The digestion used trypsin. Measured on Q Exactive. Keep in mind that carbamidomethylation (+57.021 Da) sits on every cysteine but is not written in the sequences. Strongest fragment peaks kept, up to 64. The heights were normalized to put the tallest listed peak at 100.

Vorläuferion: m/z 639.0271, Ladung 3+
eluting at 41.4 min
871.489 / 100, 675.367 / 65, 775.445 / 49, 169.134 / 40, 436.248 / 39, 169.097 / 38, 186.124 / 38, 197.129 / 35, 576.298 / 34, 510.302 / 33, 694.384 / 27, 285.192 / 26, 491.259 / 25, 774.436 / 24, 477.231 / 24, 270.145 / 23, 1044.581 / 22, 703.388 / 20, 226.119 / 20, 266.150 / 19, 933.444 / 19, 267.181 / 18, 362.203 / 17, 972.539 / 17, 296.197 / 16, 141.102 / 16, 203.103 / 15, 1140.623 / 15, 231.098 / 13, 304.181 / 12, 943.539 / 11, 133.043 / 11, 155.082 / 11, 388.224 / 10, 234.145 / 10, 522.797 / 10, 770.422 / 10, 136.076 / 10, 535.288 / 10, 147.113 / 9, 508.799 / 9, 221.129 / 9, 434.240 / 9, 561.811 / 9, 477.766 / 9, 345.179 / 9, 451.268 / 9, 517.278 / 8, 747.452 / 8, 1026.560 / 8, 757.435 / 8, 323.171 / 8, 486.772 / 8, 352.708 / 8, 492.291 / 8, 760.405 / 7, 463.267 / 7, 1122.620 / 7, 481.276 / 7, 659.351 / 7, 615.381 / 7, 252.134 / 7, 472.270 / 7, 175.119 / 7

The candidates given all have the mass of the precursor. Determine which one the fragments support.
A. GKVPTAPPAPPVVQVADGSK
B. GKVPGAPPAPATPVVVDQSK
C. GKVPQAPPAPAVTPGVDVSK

B - GKVPGAPPAPATPVVVDQSK.

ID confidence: high, 99%
Labelled peaks: y1+ 147.113 | internal PG 155.082 | b2-NH3+ 169.097 | internal VP-CO 169.134 | b2+ 186.124 | internal VP 197.129 | internal PGA 226.119 | y2+ 234.145 | internal PAT-H2O 252.134 | internal APP 266.150 | b3-H2O+ 267.181 | internal PAT 270.145 | b3+ 285.192 | internal PVV 296.197 | b7++ 304.181 | internal PGAP 323.171 | y3-NH3+ 345.179 | b8++ 352.708 | y3+ 362.203 | b9++ 388.224 | internal PPAPA 434.240 | y8++ 436.248 | b11-H2O++ 463.267 | b11++ 472.270 | y4+ 477.231 | y9-H2O++ 477.766 | y9++ 486.772 | internal PGAPPA 491.259 | b6-H2O+ 492.291 | b6+ 510.302 | b12++ 522.797 | internal PPAPAT 535.288 | y11-H2O++ 561.811 | y5+ 576.298 | y6+ 675.367 | y14-H2O++ 694.384 | y14++ 703.388 | a9+ 747.452 | b9-H2O+ 757.435 | y7+ 774.436 | b9+ 775.445 | y8+ 871.489 | b11+ 943.539 | y9+ 972.539 | b12+ 1044.581 | y11-H2O+ 1122.620 | y11+ 1140.623